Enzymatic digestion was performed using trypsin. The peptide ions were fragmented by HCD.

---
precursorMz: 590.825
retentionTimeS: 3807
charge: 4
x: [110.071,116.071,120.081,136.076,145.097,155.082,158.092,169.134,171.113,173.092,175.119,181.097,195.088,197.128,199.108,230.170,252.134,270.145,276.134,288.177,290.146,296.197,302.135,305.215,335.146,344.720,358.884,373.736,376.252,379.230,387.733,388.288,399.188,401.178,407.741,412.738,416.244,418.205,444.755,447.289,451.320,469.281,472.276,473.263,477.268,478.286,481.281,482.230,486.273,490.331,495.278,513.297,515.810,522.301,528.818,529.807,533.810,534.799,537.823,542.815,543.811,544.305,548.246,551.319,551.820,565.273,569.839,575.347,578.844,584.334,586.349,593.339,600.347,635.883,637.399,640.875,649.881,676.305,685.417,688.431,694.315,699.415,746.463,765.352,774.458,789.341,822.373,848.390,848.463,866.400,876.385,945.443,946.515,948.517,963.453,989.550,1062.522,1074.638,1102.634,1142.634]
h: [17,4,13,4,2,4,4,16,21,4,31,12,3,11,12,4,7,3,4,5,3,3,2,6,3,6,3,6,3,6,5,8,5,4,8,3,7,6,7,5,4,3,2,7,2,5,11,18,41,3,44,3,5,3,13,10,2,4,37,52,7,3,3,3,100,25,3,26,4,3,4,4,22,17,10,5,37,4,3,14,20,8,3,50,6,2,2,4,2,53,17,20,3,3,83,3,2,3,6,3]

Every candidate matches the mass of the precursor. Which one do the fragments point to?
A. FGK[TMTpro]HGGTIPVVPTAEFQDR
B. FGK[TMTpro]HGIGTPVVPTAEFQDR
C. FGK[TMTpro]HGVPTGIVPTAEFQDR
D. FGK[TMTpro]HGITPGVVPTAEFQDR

Candidate A. The b and y ions that match come to 22 for A, 19 for B, 17 for C and 17 for D.

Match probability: 99%
Peak labels: 110.071 = imm. H | 120.081 = imm. F | 145.097 = internal TA-CO | 155.082 = internal TA-H2O | 158.092 = y1-NH3 | 169.134 = internal PV-CO | 171.113 = internal PT-CO | 173.092 = internal TA | 175.119 = y1 | 181.097 = internal PT-H2O | 195.088 = internal HG | 197.128 = internal PV | 199.108 = internal PT | 252.134 = internal PTA-H2O | 270.145 = internal PTA | 276.134 = internal FQ | 290.146 = y2 | 296.197 = internal PVV | 302.135 = internal TAE | 305.215 = tag ion | 387.733 = b4^2 | 399.188 = internal PTAE | 401.178 = y3-NH3 | 416.244 = b5^2 | 418.205 = y3 | 444.755 = b6^2 | 482.230 = y8^2 | 486.273 = b7-H2O^2 | 490.331 = internal GK[TMTpro] | 495.278 = b7^2 | 542.815 = b8-H2O^2 | 548.246 = y4-NH3 | 551.820 = b8^2 | 565.273 = y4 | 600.347 = b9^2 | 637.399 = b3 | 640.875 = b10-H2O^2 | 649.881 = b10^2 | 676.305 = y5-H2O | 694.315 = y5 | 699.415 = b11^2 | 746.463 = a4 | 765.352 = y6 | 774.458 = b4 | 848.390 = y7-H2O | 866.400 = y7 | 945.443 = y8-H2O | 963.453 = y8 | 989.550 = b7 | 1062.522 = y9 | 1074.638 = a8 | 1102.634 = b8